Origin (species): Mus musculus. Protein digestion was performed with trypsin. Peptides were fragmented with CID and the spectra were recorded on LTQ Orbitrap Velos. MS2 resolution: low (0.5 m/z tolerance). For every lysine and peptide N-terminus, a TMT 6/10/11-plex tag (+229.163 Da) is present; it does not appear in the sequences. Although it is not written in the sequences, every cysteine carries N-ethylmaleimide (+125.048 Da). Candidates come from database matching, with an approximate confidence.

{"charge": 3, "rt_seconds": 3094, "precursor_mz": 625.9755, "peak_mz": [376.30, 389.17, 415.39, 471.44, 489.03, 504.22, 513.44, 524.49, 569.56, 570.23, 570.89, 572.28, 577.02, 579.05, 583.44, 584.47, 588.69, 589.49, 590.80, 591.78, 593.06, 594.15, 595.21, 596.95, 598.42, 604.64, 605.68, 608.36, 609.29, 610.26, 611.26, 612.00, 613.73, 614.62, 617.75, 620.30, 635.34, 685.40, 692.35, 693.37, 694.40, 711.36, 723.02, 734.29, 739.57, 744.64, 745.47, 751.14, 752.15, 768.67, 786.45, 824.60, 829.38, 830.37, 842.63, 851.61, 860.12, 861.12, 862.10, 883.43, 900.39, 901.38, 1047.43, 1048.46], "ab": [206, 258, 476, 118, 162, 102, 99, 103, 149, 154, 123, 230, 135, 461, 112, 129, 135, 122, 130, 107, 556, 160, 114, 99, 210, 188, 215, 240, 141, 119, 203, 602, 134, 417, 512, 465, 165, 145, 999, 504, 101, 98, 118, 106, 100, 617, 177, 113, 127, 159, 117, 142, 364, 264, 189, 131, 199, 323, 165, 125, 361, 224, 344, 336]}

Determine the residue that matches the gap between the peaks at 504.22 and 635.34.
Peak-to-peak difference 131.12; matches methionine (M), residue mass 131.04.

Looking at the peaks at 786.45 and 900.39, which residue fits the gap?
A gap of 113.94 fits asparagine (N), residue mass 114.04.

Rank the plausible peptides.
NCLTNFHGMDLTR 0.99

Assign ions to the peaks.
mz,ion
389.17,y3
415.39,y7²⁺
504.22,y4
524.49,b6²⁺
572.28,b2
593.06,b7²⁺
620.30,p-H2O³⁺
635.34,y5
685.40,b3
692.35,y6
693.37,y6 iso1
744.64,b10²⁺
786.45,b4
829.38,y7
851.61,b12²⁺
883.43,b5-NH3
900.39,b5
901.38,b5 iso1
1047.43,b6

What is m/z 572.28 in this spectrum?
m/z 572.28 is identified as b2, representing the first 2 residues (NC), charge 1+.

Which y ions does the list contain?
y3, y4, y5, y6 and y7.

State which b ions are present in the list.
b2, b3, b4, b5, b6, b7, b10 and b12.